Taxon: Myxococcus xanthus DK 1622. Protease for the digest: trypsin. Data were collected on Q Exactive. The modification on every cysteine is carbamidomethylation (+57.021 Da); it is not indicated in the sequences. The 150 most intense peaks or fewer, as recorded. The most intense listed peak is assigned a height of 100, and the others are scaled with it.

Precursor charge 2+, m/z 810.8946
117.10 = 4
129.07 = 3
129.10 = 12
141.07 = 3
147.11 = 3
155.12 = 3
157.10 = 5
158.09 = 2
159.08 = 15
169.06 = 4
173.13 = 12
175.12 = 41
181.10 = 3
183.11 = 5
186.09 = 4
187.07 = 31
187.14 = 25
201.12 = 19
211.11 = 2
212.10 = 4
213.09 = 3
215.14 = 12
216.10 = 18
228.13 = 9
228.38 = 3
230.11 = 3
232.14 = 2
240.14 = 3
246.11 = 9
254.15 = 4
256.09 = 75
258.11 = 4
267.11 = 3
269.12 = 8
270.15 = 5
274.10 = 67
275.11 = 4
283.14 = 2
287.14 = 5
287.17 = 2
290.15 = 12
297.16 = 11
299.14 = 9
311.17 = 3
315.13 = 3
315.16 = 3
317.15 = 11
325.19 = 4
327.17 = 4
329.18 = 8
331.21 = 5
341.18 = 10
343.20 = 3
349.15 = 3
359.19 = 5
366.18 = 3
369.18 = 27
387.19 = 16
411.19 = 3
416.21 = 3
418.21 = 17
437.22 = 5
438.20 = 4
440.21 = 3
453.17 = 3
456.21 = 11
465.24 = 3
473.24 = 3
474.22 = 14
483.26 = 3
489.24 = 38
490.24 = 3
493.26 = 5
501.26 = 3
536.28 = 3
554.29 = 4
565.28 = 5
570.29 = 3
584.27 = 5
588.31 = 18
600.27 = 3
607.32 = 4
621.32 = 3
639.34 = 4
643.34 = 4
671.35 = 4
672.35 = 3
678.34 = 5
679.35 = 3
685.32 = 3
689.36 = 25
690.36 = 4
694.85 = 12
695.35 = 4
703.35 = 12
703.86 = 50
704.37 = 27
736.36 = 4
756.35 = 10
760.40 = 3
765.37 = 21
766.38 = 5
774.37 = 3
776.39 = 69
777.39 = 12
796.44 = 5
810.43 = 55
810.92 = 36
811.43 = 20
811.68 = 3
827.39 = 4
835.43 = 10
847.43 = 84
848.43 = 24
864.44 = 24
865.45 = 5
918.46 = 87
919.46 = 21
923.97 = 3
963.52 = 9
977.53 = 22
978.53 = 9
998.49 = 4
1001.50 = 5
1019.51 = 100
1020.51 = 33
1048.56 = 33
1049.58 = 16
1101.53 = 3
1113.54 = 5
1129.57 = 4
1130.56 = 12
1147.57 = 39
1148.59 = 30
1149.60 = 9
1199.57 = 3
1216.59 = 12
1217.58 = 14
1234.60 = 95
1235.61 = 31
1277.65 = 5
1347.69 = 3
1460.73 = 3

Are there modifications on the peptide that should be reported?
None.

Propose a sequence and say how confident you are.
* DASLSQTAASTVAQDR (prob. 99%)

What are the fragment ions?
m/z 158.09: y1-NH3
m/z 159.08: a2
m/z 169.06: b2-H2O
m/z 173.13: int(SL-CO)
m/z 175.12: y1
m/z 183.11: int(SL-H2O)
m/z 187.07: b2
m/z 201.12: int(SL)
m/z 212.10: int(QT-H2O)
m/z 216.10: int(SQ)
m/z 230.11: int(QT)
m/z 246.11: a3
m/z 256.09: b3-H2O
m/z 274.10: b3
m/z 275.11: b3 isotope
m/z 290.15: y2
m/z 299.14: int(SQT-H2O)
m/z 311.17: int(LSQ-H2O)
m/z 315.13: int(AQD)
m/z 317.15: int(SQT)
m/z 329.18: int(LSQ)
m/z 359.19: a4
m/z 369.18: b4-H2O
m/z 387.19: b4
m/z 418.21: y3
m/z 456.21: b5-H2O
m/z 474.22: b5
m/z 489.24: y4
m/z 490.24: y4 isotope
m/z 565.28: y11-H2O^2+
m/z 570.29: y5-H2O
m/z 584.27: b6-H2O
m/z 588.31: y5
m/z 671.35: y6-H2O
m/z 672.35: y6-H2O isotope
m/z 685.32: b7-H2O
m/z 689.36: y6
m/z 690.36: y6 isotope
m/z 756.35: b8-H2O
m/z 774.37: b8
m/z 776.39: y7
m/z 777.39: y7 isotope
m/z 827.39: b9-H2O
m/z 847.43: y8
m/z 848.43: y8 isotope
m/z 918.46: y9
m/z 919.46: y9 isotope
m/z 1001.50: y10-H2O
m/z 1019.51: y10
m/z 1020.51: y10 isotope
m/z 1129.57: y11-H2O
m/z 1130.56: y11-NH3
m/z 1147.57: y11
m/z 1216.59: y12-H2O
m/z 1217.58: y12-NH3
m/z 1234.60: y12
m/z 1235.61: y12 isotope
m/z 1347.69: y13
Probable second peptide in the scan: VGASASVAIVSGQTSSAK, 2+, precursor 810.43. Ions: y1 147.11, b2 157.10, b3 228.13, b4 315.16, b6 473.24, y5 493.26, y6 621.32, b8 643.34, y7 678.34, y8 765.37, y9 864.44, y10 977.53, y11 1048.56